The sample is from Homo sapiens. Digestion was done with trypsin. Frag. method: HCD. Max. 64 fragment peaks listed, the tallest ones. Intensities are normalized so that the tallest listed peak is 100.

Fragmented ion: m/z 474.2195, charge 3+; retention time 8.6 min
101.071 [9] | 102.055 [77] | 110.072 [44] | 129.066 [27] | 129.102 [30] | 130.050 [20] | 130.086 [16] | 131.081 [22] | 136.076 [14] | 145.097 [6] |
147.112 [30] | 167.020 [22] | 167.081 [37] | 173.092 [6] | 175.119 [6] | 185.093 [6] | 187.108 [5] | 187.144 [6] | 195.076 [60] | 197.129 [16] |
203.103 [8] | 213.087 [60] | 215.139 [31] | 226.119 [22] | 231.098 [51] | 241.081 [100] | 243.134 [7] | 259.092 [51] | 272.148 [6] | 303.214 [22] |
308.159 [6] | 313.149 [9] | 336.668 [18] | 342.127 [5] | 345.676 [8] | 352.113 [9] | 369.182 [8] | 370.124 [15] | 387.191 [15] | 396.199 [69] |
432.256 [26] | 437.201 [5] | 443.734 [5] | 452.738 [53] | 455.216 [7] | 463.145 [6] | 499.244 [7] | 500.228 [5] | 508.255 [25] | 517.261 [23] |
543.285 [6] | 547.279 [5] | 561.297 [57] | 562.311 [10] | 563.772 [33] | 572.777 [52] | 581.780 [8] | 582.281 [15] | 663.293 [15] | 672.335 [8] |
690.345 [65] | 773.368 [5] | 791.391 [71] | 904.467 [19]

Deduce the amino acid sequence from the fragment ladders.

Neutral mass 1419.637 Da (precursor m/z 474.2195, 3+).

y series, C-terminal end first, starting from the mass of water plus a proton (19.018):
y1 147.112: +128.094 = K
y2 303.214: +156.102 = R
y3 432.256: +129.042 = E
y4 561.297: +129.041 = E
y5 690.345: +129.048 = E
y6 791.391: +101.046 = T
y7 904.467: +113.076 = L/I
From the last y ion to the whole peptide (MH+): 516.18 = an open gap

Together the steps give <gap 516.18>LTEEERK, with each open stretch written as its mass. I and L are not distinguished.

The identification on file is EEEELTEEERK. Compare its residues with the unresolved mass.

516.18: EEEE, 516.170 by calculation
The peptide's calculated mass is 1419.637 Da.

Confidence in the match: firm
Fragment ions: 147.112 is y1; 303.214 is y2; 432.256 is y3; 561.297 is y4; 690.345 is y5; 345.676 is y5++; 791.391 is y6; 396.199 is y6++; 904.467 is y7; 452.738 is y7++; 517.261 is y8++; 581.780 is y9++; 259.092 is b2; 129.102 is y1-H2O; 130.086 is y1-NH3; 543.285 is y4-H2O; 272.148 is y4-H2O++; 672.335 is y5-H2O; 336.668 is y5-H2O++; 773.368 is y6-H2O; 387.191 is y6-H2O++; 443.734 is y7-H2O++; 508.255 is y8-H2O++; 572.777 is y9-H2O++; 241.081 is b2-H2O; 370.124 is b3-H2O; 102.055 is a1; 231.098 is a2; 187.144 is int. LT-CO; 197.129 is int. LT-H2O; 215.139 is int. LT; 243.134 is int. EL